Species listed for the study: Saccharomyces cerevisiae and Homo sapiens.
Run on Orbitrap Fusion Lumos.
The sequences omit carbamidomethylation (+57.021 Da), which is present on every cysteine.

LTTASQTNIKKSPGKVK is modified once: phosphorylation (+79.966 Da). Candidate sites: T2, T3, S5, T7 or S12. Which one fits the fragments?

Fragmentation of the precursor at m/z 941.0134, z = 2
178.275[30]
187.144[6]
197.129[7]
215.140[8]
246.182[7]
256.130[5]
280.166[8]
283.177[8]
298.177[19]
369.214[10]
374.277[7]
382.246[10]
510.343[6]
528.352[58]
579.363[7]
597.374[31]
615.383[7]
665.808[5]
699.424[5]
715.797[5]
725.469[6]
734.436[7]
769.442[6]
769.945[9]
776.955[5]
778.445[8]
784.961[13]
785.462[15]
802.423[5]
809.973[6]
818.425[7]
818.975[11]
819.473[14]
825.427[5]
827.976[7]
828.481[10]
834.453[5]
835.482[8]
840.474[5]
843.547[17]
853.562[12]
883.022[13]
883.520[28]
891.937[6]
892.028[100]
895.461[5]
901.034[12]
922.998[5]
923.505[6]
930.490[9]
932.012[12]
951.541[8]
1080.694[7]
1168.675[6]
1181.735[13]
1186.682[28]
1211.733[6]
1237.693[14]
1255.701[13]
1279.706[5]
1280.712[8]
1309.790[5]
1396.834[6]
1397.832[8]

Supporting ion data: b9 at 930.490, y8 at 951.541 and b11 at 1186.682. Fit: S12, not T7. Supporting ion data: b9 at 930.490, y8 at 951.541 and b11 at 1186.682. Fit: S12, not S5. Checked against b9 at 930.490, y8 at 951.541 and b11 at 1186.682: S12 fits, no fit for T3. Result: site S12, LTTASQTNIKKS[Phospho]PGKVK.

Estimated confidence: very strong, 99%
What each peak is:
| m/z | ion |
|---|---|
| 187.144 | a2 |
| 197.129 | b2-H2O |
| 215.140 | b2 |
| 246.182 | y2 |
| 283.177 | internal PGK |
| 298.177 | b3-H2O |
| 369.214 | b4-H2O |
| 374.277 | y3 |
| 382.246 | internal PGKV |
| 528.352 | y5 |
| 597.374 | y6-H3PO4 |
| 725.469 | y7-H3PO4 |
| 734.436 | y14-H3PO4²⁺ |
| 769.442 | b15-H3PO4²⁺ |
| 769.945 | b15-H3PO4²⁺ iso1 |
| 784.961 | y15-H3PO4²⁺ |
| 785.462 | y15-H3PO4²⁺ iso1 |
| 818.425 | b15²⁺ |
| 818.975 | b16-H3PO4²⁺ |
| 819.473 | b16-H3PO4²⁺ iso1 |
| 835.482 | y16-H3PO4²⁺ |
| 853.562 | y8-H3PO4 |
| 892.028 | precursor-H3PO4²⁺ |
| 930.490 | b9 |
| 932.012 | precursor-H2O²⁺ |
| 951.541 | y8 |
| 1080.694 | y10-H3PO4 |
| 1168.675 | b11-H2O |
| 1181.735 | y11-H3PO4 |
| 1186.682 | b11 |
| 1255.701 | b12-H3PO4 |
| 1279.706 | y11 |
| 1309.790 | y12-H3PO4 |
| 1396.834 | y13-H3PO4 |
| 1397.832 | y13-H3PO4 iso1 |